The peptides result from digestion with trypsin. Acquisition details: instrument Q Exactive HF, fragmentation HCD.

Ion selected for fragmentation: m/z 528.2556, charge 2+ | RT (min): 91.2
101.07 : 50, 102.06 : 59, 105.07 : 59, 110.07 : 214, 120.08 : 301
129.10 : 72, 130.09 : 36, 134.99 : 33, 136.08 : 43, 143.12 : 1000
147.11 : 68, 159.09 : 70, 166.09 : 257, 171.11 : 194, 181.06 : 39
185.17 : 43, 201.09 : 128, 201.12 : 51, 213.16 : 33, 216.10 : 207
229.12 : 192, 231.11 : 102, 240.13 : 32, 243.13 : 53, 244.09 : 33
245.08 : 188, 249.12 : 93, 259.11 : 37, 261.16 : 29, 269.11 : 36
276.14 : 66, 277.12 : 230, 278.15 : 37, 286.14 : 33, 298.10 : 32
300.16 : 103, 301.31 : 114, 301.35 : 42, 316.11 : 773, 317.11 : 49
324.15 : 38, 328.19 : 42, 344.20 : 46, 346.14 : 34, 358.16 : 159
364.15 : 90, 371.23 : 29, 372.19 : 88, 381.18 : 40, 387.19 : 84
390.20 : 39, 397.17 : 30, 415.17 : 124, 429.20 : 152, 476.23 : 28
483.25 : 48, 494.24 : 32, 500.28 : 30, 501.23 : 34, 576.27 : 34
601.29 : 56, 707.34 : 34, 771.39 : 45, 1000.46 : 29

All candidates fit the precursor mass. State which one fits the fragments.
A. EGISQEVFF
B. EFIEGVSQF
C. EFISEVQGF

B, peptide EFIEGVSQF. Matches among the b and y ions: 3 for A, 5 for B and 3 for C.

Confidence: near certain
Fragment annotation: {"166.09": "y1", "381.18": "y3", "277.12": "b2", "390.20": "b3", "576.27": "b5", "276.14": "y2-H2O", "364.15": "y3-NH3", "259.11": "b2-H2O", "372.19": "b3-H2O", "501.23": "b4-H2O", "102.06": "a1", "249.12": "a2", "101.07": "immonium Q", "120.08": "immonium F"}